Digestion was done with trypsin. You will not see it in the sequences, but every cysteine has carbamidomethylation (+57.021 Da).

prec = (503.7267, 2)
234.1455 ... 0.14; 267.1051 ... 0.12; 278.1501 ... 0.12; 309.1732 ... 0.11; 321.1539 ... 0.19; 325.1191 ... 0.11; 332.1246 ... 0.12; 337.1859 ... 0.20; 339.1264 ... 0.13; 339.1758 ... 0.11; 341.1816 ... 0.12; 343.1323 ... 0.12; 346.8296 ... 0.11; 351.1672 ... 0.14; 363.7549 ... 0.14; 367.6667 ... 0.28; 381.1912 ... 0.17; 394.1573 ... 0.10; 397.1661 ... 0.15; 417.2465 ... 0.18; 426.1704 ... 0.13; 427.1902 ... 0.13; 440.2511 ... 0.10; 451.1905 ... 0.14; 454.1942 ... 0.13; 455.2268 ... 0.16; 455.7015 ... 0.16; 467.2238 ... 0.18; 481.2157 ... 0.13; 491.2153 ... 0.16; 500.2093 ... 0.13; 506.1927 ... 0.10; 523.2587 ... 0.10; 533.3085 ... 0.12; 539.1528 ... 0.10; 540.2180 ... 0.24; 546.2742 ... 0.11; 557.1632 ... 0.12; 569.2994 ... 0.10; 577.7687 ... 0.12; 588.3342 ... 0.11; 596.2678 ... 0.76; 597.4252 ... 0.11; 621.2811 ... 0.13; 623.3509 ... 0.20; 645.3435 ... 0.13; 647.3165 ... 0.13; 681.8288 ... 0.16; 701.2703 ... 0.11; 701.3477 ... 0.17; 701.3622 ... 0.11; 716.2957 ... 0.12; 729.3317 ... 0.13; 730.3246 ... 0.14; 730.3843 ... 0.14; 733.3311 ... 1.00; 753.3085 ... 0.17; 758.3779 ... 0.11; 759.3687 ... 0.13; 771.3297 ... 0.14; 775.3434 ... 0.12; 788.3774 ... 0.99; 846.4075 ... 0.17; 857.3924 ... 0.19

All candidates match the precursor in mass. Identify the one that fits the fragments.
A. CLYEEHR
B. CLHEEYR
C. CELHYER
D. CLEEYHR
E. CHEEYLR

Best fit: B
Matched b and y ions by option: 2 for A, 5 for B, 3 for C, 2 for D and 1 for E.

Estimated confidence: very likely, 95%
Annotation: 321.1539 [y2-17], 467.2238 [y3], 540.2180 [b4], 596.2678 [y4], 716.2957 [y5-17], 733.3311 [y5], 846.4075 [y6]